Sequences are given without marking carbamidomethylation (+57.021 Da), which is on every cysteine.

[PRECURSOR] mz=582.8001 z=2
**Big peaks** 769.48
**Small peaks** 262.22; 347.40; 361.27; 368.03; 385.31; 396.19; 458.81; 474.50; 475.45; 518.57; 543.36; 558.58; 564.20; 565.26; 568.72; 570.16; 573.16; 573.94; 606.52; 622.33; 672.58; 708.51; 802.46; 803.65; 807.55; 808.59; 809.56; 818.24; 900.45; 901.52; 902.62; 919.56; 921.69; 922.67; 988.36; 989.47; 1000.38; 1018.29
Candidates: {"[Formyl]-GYFPEPVTVK": "85%", "anything else": "15%"}
Mods: formylation on the N-terminus
Molecular formula: C56H81N11O16
Precursor mass error: -0.5 ppm
Explained intensity: 68%
Order taken from the database: G1-Y2, P6-V7, T8-K10
Peaks accounted for:
368.03 → a(3)
385.31 → y(7)++
396.19 → b(3)
458.81 → y(8)++
543.36 → y(5)
672.58 → y(6)
769.48 → y(7)
818.24 → b(7)
901.52 → b(8)-H2O
902.62 → b(8)-H2O 13C
1000.38 → b(9)-H2O

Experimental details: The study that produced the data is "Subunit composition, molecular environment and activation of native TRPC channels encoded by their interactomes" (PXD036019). The study's record names Mus musculus and Rattus norvegicus. Recorded for this sample: material: brain plasma membrane-enriched fraction; genotype: wild type; extract: solubilised in ComplexioLyte CL-47. Proteins were digested with trypsin. Low-resolution MS/MS; allow 0.5 m/z on fragment masses.